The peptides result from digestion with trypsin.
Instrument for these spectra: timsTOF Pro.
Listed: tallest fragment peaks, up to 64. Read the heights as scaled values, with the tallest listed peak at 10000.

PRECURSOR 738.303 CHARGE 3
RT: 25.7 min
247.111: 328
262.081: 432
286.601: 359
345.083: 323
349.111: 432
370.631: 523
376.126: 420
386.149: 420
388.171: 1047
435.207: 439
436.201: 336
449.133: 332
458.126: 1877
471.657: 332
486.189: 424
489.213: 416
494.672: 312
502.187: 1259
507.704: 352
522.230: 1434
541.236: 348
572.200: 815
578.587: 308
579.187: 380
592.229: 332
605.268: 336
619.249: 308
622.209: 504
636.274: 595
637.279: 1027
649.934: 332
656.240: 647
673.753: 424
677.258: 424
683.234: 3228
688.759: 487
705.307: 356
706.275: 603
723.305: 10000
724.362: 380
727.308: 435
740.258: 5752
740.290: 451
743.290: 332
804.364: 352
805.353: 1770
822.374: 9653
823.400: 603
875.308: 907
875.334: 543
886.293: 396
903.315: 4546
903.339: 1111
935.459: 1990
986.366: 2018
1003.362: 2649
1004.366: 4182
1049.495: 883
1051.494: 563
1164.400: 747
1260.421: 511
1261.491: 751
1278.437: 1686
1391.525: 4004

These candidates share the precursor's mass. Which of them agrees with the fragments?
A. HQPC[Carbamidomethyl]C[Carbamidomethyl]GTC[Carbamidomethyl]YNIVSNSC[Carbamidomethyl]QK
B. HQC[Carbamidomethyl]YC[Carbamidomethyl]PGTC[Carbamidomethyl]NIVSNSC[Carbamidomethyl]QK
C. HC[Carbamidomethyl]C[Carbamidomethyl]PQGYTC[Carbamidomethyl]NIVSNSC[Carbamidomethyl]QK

The peptide is HC[Carbamidomethyl]C[Carbamidomethyl]PQGYTC[Carbamidomethyl]NIVSNSC[Carbamidomethyl]QK (C). Count the b and y ions that match: 13 for A, 13 for B and 16 for C.

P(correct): 99%
Annotated peaks: 370.631 -> b6 2+, 376.126 -> int(TC[Carbamidomethyl]N), 386.149 -> int(C[Carbamidomethyl]PQ), 458.126 -> b3, 489.213 -> int(TC[Carbamidomethyl]NI), 522.230 -> y4, 605.268 -> y10 2+, 619.249 -> y5-NH3, 636.274 -> y5, 683.234 -> b5, 706.275 -> y6-NH3, 723.305 -> y6, 740.258 -> b6, 804.364 -> y7-H2O, 805.353 -> y7-NH3, 822.374 -> y7, 886.293 -> b7-NH3, 903.315 -> b7, 935.459 -> y8, 986.366 -> b8-H2O, 1004.366 -> b8, 1049.495 -> y9, 1164.400 -> b9, 1260.421 -> b10-H2O, 1278.437 -> b10, 1391.525 -> b11